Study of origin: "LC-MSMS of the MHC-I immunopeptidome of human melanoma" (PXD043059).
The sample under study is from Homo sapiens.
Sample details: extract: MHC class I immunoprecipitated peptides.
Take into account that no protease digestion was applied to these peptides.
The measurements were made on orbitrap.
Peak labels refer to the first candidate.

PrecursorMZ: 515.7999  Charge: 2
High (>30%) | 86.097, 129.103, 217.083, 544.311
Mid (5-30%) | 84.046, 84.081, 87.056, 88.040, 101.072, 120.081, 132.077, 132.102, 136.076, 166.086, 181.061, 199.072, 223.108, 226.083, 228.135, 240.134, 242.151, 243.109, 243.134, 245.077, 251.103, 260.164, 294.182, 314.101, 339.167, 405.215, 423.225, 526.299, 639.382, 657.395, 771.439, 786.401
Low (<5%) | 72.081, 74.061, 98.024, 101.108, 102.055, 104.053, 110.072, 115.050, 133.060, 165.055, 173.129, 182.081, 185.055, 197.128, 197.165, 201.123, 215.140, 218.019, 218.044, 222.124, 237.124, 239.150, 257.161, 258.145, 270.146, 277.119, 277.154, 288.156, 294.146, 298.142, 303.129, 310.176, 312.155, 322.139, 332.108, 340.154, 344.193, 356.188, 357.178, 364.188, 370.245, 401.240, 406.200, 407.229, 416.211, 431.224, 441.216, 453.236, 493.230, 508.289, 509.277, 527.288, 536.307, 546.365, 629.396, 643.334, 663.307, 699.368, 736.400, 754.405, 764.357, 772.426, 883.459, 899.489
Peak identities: 132.10 [y1], 260.16 [y2], 257.16 [b2], 344.19 [b3], 431.22 [b4], 544.31 [b5], 657.40 [b6], 771.44 [b7], 899.49 [b8], 242.15 [y2-H2O], 243.13 [y2-NH3], 357.18 [y3-NH3], 239.15 [b2-H2O], 240.13 [b2-NH3], 526.30 [b5-H2O], 527.29 [b5-NH3], 639.38 [b6-H2O], 754.41 [b7-NH3], 101.11 [a1], 629.40 [a6], 270.15 [int(SSI-H2O)], 288.16 [int(SSI)], 303.13 [int(QSS)], 401.24 [int(SSIL)], 84.05 [Q-NH3 immonium], 84.08 [K-NH3 immonium], 86.10 [L/I immonium], 87.06 [N immonium], 101.07 [Q immonium]
Call: KQSSILNQL
How sure: confident
Also possible: none found
Molecular formula: C44H79N13O15
Bond coverage: 7 of 8
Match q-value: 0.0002
Source protein: Zinc finger protein 277 (ZNF277, Q9NRM2)
Organism: Homo sapiens
Order taken from the database: K1-Q2